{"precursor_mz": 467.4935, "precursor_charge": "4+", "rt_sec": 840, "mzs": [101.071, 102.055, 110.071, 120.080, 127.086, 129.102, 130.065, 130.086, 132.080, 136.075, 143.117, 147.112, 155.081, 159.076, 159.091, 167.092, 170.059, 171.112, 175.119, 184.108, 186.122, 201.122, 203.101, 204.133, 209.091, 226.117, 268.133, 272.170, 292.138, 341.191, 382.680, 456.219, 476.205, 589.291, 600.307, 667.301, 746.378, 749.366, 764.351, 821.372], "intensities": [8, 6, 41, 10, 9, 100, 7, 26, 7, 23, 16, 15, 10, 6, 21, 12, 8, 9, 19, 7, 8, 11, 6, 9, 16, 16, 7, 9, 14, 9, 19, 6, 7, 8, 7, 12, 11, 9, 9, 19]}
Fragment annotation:
- y1 +K, 147.112
- y2 +G, 204.133
- y3 +H, 341.191
- y4 +D, 456.219
- y7 +GHV, 749.366
- b4++, 268.133
- y1-H2O, 129.102
- y1-NH3, 130.086
- y2-H2O, 186.122
- immonium H, 110.071
Candidates:
  [+57.0215]-DKPHVNVGTIGHVDHGK	outside chance, 20%
  DKPH[+57.0215]VNVGTIGHVDHGK	outside chance, 10%
Localization is not certain.
Precursor neutral mass: 1865.945 Da

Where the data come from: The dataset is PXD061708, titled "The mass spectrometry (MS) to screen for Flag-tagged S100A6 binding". Biological source: Homo sapiens. Sample details: strain: HEK-293T; material: cell lysate; treatment: anti-Flag pull-down of Flag-S100A6; genotype: overexpression of Flag-S100A6; extract: anti-Flag immunoprecipitate, SDS-PAGE gel band. The peptides come from proteins digested with trypsin. These are HCD spectra acquired on Q Exactive.